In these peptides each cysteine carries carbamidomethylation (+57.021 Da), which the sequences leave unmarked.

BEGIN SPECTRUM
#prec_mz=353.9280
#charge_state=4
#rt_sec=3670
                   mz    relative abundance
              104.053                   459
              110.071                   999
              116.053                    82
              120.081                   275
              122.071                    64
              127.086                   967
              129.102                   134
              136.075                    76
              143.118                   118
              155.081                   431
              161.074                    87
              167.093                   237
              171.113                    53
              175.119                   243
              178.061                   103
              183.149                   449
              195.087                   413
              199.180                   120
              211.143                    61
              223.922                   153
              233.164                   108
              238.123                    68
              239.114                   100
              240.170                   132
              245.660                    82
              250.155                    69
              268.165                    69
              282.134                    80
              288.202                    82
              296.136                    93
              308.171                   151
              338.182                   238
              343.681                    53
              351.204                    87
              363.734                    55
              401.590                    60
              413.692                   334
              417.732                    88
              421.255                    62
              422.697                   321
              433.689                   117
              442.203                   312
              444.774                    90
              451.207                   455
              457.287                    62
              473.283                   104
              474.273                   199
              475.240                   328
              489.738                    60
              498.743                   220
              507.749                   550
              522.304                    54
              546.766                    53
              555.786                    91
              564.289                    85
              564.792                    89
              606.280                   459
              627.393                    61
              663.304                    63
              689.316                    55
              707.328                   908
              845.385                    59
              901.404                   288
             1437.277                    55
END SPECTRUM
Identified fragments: 175.12 y1 | 338.18 y2 | 475.24 y3 | 238.12 y3++ | 606.28 y4 | 707.33 y5 | 422.70 y6++ | 282.13 y6+++ | 901.40 y7 | 451.21 y7++ | 507.75 y8++ | 564.29 y9++ | 689.32 y5-H2O | 413.69 y6-H2O++ | 442.20 y7-H2O++ | 498.74 y8-H2O++ | 161.07 a2 | 127.09 internal GP-CO | 143.12 internal LG-CO | 155.08 internal GP | 167.09 internal GH-CO | 171.11 internal LG | 183.15 internal PI-CO | 195.09 internal GH | 211.14 internal PI | 239.11 internal HT | 268.17 internal GPI | 296.14 internal GHT | 308.17 internal LGH | 421.26 internal ILGH | 104.05 immonium M | 110.07 immonium H | 136.08 immonium Y | 564.79 y9++ M+1
Candidates, best first:
- MGPILGHTMHYR - 0.99
Mods: none
Calculated monoisotopic mass: 1411.6853 Da
Precursor mass error: -1.7 ppm
Matched intensity: 78%
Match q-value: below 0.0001
Protein match: Large ribosomal subunit protein uL23cz/uL23cy (rpl23-A, P61845)
Residues: 62-73
Order not fixed by the main ion series: M1-P3

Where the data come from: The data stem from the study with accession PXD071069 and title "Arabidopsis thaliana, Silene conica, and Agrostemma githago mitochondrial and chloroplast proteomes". Experimental condition: organism: Arabidopsis thaliana; strain: Col-0; material: purified chloroplasts from rosette leaves; time: about 9 weeks after sowing; medium: potting mix, short day (10 h light); extract: PreOmics iST lysis, S-trap tryptic digest. The peptides result from digestion with trypsin. Tandem mass spectra were obtained on Q Exactive HF by means of HCD fragmentation.